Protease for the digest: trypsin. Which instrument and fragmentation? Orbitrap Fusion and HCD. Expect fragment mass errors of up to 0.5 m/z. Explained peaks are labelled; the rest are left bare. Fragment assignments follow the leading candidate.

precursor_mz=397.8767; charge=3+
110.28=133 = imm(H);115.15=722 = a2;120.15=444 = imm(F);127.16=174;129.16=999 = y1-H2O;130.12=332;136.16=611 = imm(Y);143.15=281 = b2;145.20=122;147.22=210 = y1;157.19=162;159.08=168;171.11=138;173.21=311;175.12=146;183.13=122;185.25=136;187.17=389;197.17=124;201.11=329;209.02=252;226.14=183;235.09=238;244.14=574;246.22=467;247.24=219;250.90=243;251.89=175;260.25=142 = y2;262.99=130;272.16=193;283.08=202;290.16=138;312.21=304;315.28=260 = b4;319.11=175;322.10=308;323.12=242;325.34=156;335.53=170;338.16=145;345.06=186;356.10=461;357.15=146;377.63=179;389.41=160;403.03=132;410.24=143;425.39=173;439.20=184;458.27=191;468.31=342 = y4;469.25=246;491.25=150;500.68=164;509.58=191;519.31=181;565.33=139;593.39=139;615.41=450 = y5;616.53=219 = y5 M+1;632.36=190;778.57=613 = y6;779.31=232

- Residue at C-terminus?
  Residue: lysine (K).

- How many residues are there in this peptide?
  A total of 11 residues.

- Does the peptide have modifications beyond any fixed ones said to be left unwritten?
  No reportable modification.

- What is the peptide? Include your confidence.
  AAGDVYFAHLK - 95%

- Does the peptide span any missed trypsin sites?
  No.